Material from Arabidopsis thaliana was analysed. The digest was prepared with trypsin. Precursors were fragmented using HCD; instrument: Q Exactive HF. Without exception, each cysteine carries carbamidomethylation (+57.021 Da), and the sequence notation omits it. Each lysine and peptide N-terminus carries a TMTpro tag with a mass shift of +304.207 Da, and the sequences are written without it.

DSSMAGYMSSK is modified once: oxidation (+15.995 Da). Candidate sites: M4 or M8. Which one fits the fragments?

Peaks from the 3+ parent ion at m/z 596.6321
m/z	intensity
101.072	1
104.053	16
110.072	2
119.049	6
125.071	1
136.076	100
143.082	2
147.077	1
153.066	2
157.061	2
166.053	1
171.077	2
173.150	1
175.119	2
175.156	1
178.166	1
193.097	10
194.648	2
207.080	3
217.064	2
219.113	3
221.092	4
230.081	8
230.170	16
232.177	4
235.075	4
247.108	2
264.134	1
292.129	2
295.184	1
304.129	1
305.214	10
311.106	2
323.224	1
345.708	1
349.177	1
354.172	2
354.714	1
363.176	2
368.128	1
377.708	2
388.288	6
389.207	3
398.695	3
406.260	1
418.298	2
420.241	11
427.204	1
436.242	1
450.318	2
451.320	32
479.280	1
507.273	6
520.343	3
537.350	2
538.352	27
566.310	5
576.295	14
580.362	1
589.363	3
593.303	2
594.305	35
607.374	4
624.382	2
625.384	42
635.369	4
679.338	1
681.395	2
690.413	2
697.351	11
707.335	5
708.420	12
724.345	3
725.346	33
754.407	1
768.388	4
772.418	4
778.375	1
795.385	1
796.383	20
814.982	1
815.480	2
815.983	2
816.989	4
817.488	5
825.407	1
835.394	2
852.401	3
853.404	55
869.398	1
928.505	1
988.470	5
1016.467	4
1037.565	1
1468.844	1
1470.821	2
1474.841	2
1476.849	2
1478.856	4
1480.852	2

It is on M8, making the peptide DSSMAGYM(ox)SSK. M8, not M4, is consistent with b(4) at 725.346, b(5) at 796.383 and b(6) at 853.404.

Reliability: 99%
Assigned peaks: 104.053 -> imm M, 136.076 -> imm Y, 193.097 -> internal GY-28, 207.080 -> internal M(ox)S-28, 217.064 -> internal M(ox)S-18, 221.092 -> internal GY, 235.075 -> internal M(ox)S, 292.129 -> internal AGY, 305.214 -> cleaved tag, 311.106 -> internal YM(ox), 368.128 -> internal GYM(ox), 377.708 -> y(4)-18(2+), 420.241 -> b(1), 451.320 -> y(1), 479.280 -> a(2), 507.273 -> b(2), 520.343 -> y(2)-18, 538.352 -> y(2), 566.310 -> a(3), 576.295 -> b(3)-18, 594.305 -> b(3), 607.374 -> y(3)-18, 625.384 -> y(3), 697.351 -> a(4), 707.335 -> b(4)-18, 708.420 -> y(4)-64, 725.346 -> b(4), 754.407 -> y(4)-18, 768.388 -> a(5), 772.418 -> y(4), 778.375 -> b(5)-18, 796.383 -> b(5), 825.407 -> a(6), 835.394 -> b(6)-18, 853.404 -> b(6), 928.505 -> y(6)-64, 988.470 -> a(7), 1016.467 -> b(7)